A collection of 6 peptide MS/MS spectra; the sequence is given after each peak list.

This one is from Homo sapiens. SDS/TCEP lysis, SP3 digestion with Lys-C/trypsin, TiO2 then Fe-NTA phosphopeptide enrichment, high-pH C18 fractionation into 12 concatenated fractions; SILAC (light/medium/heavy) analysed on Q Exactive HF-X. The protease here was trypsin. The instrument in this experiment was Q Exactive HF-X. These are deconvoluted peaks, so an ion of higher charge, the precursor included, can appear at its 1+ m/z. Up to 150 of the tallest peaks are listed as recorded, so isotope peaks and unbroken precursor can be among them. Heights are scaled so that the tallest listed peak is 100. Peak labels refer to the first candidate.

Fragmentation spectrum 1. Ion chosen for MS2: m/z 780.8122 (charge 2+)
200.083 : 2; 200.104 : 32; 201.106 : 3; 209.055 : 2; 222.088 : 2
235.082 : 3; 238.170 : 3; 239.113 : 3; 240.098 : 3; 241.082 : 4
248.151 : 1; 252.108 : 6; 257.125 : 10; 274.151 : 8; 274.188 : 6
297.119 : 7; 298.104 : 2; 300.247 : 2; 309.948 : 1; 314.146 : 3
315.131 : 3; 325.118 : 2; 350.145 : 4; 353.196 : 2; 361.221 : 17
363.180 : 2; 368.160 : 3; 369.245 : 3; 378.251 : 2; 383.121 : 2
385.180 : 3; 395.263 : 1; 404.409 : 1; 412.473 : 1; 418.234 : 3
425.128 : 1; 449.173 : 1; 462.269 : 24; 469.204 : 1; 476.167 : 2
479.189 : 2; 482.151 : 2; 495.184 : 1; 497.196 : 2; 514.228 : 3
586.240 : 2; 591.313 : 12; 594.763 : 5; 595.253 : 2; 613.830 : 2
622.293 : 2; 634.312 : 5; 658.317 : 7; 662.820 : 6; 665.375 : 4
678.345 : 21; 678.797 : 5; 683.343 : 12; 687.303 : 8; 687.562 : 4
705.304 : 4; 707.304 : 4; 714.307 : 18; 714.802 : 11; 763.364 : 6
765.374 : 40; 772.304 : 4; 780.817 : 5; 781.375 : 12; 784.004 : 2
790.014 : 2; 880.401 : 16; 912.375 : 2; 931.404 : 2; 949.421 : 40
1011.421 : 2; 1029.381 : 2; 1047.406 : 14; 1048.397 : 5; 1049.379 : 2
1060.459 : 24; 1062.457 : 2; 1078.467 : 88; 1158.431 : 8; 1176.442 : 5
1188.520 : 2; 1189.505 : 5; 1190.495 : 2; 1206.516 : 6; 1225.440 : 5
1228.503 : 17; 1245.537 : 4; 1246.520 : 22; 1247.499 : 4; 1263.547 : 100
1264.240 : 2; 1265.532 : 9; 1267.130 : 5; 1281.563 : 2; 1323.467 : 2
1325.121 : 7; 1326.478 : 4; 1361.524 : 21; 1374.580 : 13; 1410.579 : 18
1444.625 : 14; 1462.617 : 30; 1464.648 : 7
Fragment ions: 274.19 is y2 +VR, 361.22 is y3 +S, 462.27 is y4 +T, 591.31 is y5 +E, 678.35 is y6 +S, 765.37 is y7 +S, 880.40 is y8 +D, 1047.41 is y9 +S[+79.9663], 1176.44 is y10 +E, 1361.52 is y12 +GQ, 200.10 is b2 +AQ, 257.13 is b3 +G, 385.18 is b4 +Q, 514.23 is b5 +E, 949.42 is y9-98, 1029.38 is y9-18, 1078.47 is y10-98, 1158.43 is y10-18, 1206.52 is y11-98, 1263.55 is y12-98, 239.11 is b3-18, 240.10 is b3-17, 368.16 is b4-17, 497.20 is b5-17, 772.30 is parent-17^2, 780.82 is parent^2, 297.12 is internal GQE-18, 314.15 is internal QGQ, 315.13 is internal GQE, 201.11 is b2 M+1
Match: AQGQES[+79.9663]DSSETSVR
Confidence in the match: secure, 99%

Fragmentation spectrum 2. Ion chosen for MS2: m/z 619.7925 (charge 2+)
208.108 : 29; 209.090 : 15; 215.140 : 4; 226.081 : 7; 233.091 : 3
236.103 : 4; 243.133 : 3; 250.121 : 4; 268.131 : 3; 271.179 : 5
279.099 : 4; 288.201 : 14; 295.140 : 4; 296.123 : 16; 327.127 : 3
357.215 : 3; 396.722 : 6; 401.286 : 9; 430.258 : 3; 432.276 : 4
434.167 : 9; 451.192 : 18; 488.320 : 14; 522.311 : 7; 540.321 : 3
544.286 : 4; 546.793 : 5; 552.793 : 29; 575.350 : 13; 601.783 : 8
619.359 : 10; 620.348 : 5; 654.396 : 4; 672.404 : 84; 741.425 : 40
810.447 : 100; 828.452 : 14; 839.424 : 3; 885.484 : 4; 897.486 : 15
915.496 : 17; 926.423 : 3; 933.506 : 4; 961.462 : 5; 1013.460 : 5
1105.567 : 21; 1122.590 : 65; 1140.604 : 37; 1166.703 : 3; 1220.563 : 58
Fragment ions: 288.20 is y2 +IR, 401.29 is y3 +I, 488.32 is y4 +S, 575.35 is y5 +S, 672.40 is y6 +P, 926.42 is y8 +SS[+79.9663], 1013.46 is y9 +S, 271.18 is y2-17, 654.40 is y6-18, 741.43 is y7-98, 828.45 is y8-98, 915.50 is y9-98, 208.11 is b2-18, 209.09 is b2-17, 295.14 is b3-18, 296.12 is b3-17
Match: QPSSS[+79.9663]PSSIIR
Confidence in the match: secure, 98%

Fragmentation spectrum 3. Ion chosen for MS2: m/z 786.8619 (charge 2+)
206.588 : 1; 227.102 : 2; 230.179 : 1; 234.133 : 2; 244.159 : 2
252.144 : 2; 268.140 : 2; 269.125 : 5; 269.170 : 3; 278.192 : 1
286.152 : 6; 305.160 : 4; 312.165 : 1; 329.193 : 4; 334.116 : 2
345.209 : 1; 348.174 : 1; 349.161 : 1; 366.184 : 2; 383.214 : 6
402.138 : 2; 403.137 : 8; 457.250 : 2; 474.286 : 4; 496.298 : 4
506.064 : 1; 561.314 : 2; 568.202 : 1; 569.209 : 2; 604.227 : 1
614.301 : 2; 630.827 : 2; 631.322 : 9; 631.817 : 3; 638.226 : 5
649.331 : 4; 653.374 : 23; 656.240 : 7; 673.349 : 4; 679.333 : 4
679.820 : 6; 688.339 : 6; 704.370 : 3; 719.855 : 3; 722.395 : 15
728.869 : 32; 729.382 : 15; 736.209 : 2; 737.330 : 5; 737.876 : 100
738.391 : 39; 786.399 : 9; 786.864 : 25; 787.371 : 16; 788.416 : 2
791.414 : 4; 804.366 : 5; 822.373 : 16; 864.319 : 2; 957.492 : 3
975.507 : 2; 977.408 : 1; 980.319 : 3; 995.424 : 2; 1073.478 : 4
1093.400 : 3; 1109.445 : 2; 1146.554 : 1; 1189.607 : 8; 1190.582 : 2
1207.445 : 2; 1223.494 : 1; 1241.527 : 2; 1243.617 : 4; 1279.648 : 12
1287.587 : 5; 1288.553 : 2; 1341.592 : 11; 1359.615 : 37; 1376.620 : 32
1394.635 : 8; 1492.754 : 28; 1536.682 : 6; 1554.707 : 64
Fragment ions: 329.19 is y3 +GPR, 457.25 is y4 +Q, 653.37 is y6 +PV, 1287.59 is y12, 286.15 is b2 +ER, 312.17 is y3-17, 722.40 is y7-98, 1189.61 is y12-98, 673.35 is y13-98^2, 268.14 is b2-18, 269.13 is b2-17, 366.18 is b3-17, 822.37 is b8-98, 1146.55 is b11-98, 737.88 is parent-98^2, 786.86 is parent^2, 787.37 is parent^2 M+1
Match: ERPSGPES[+79.9663]PVQGPR
Confidence in the match: probable, 90%

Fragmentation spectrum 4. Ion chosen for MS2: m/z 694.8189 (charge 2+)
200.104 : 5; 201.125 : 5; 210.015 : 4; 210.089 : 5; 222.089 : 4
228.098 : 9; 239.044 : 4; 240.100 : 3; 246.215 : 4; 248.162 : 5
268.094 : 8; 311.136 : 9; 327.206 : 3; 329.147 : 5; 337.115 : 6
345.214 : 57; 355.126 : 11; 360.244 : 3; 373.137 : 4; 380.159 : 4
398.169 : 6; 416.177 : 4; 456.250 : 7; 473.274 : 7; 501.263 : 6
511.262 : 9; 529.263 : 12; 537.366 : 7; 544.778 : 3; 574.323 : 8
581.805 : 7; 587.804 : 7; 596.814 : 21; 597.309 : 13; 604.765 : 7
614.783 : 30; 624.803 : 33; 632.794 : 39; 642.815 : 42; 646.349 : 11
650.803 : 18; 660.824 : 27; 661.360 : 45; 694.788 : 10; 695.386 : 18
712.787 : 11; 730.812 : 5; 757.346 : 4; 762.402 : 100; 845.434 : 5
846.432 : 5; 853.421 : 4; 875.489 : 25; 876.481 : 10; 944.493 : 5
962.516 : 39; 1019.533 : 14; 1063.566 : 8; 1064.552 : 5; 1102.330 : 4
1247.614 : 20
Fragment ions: 248.16 is y2 +TK, 345.21 is y3 +P, 473.27 is y4 +Q, 574.32 is y5 +T, 661.36 is y6 +S, 762.40 is y7 +T, 875.49 is y8 +L, 962.52 is y9 +S, 1063.57 is y10 +T, 239.04 is b2 +AS[+79.9663], 327.21 is y3-18, 456.25 is y4-17, 228.10 is b3-98, 329.15 is b4-98, 416.18 is b5-98, 529.26 is b6-98, 201.13 is internal SL
Match: AS[+79.9663]STSLTSTQPTK
Confidence in the match: probable, 90%
Also possible: ASS[+79.9663]TSLTSTQPTK, outside chance, 10%

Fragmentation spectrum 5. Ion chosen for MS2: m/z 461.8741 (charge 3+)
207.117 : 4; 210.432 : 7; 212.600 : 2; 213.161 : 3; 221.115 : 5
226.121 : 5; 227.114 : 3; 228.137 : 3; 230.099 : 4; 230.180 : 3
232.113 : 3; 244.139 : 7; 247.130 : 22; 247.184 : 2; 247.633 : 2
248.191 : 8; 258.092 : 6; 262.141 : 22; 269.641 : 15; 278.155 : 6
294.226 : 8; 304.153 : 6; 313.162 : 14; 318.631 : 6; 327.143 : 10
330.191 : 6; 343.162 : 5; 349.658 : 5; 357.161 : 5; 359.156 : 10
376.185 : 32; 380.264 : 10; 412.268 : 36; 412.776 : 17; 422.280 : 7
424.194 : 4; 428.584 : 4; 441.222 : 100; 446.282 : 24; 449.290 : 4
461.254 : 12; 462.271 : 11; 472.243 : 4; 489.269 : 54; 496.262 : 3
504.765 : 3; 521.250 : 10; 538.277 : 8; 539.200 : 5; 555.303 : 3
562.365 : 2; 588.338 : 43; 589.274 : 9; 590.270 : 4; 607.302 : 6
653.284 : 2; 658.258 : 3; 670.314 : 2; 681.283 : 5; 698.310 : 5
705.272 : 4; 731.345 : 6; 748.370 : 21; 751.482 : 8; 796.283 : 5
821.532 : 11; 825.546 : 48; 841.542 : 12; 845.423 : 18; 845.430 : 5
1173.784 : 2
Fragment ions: 262.14 is y2 +DK, 376.19 is y3 +N, 489.27 is y4 +L, 588.34 is y5 +V, 748.37 is y6 +C[+57.0215], 845.42 is y7 +P, 244.14 is b2 +SR, 539.20 is b4 +S[+79.9663]Q, 318.63 is b5^2 +P, 796.28 is b6 +C[+57.0215], 359.16 is y3-17, 472.24 is y4-17, 731.35 is y6-17, 227.11 is b2-17, 313.16 is b3-98, 441.22 is b4-98, 221.12 is b4-98^2, 538.28 is b5-98, 269.64 is b5-98^2, 698.31 is b6-98, 349.66 is b6-98^2, 213.16 is internal VL, 226.12 is internal QP, 228.14 is internal LN, 258.09 is internal PC[+57.0215], 343.16 is internal LND, 357.16 is internal PC[+57.0215]V
Match: SRS[+79.9663]QPC[+57.0215]VLNDK
Confidence in the match: secure, 98%

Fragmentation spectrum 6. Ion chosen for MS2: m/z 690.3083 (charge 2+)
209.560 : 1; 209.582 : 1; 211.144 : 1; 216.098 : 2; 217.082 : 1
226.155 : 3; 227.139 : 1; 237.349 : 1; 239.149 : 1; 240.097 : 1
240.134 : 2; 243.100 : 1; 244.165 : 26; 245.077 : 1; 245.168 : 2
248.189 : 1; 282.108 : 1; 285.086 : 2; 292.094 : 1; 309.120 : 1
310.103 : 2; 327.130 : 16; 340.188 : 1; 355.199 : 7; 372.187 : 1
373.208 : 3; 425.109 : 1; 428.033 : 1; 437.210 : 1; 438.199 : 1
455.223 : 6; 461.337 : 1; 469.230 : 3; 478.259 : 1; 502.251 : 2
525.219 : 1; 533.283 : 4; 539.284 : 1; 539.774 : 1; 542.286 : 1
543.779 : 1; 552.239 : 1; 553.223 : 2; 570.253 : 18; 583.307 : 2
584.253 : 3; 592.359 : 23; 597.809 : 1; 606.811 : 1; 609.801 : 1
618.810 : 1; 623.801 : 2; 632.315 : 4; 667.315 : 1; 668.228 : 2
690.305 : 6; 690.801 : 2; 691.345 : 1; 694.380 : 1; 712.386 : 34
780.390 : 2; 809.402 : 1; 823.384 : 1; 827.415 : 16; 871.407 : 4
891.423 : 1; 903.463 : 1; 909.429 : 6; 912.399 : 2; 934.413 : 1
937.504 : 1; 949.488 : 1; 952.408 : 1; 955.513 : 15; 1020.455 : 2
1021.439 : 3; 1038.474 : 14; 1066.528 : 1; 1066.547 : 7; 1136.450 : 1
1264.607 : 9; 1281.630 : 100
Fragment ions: 244.17 is y2 +PK, 373.21 is y3 +E, 502.25 is y4 +E, 712.39 is y6 +PL, 827.42 is y7 +D, 955.51 is y8 +K, 478.26 is y8^2, 542.29 is y9^2 +Q, 606.81 is y10^2 +E, 425.11 is b3 +S[+79.9663]EQ, 668.23 is b5 +KD, 1136.45 is b9, 226.16 is y2-18, 227.14 is y2-17, 355.20 is y3-18, 694.38 is y6-18, 809.40 is y7-18, 937.50 is y8-18, 1066.55 is y9-17, 533.28 is y9-18^2, 597.81 is y10-18^2, 327.13 is b3-98, 455.22 is b4-98, 570.25 is b5-98, 780.39 is b7-98, 909.43 is b8-98, 1038.47 is b9-98, 690.31 is parent^2, 211.14 is internal PL, 340.19 is internal PLE, 372.19 is internal QKD, 469.23 is internal PLEE, 245.17 is y2 M+1, 690.80 is parent^2 M+1
Match: S[+79.9663]EQKDPLEEPK
Confidence in the match: secure, 99%